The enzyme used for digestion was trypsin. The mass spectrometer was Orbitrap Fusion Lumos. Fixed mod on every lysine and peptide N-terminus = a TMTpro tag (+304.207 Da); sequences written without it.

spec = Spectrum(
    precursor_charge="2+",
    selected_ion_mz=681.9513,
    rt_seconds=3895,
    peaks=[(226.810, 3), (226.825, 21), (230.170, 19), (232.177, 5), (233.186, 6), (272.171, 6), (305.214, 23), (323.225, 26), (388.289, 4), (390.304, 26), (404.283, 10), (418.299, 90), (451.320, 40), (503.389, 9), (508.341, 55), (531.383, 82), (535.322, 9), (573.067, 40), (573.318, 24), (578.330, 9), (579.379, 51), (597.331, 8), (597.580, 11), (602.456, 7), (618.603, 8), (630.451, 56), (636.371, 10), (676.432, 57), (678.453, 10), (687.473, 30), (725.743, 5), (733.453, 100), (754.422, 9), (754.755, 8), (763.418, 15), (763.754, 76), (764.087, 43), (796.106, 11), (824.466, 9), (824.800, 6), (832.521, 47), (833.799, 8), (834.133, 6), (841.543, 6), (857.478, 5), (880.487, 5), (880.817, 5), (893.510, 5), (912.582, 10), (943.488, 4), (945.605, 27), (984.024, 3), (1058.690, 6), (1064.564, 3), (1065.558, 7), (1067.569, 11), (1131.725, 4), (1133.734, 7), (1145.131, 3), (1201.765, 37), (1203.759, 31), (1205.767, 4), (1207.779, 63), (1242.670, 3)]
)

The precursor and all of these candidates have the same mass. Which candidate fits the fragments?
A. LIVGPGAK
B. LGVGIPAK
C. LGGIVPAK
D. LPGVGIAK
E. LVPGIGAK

The answer is A. A count of matched b and y ions gives 12 for A, 5 for B, 5 for C, 5 for D and 6 for E.

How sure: confident, 99%
Assignments: intact tag 305.214, a1 390.304, b1 418.299, y1 451.320, a2 503.389, b2 531.383, y3 579.379, a3 602.456, b3 630.451, y4 676.432, b4 687.473, y5 733.453, y6 832.521, b6 841.543, b7 912.582, y7 945.605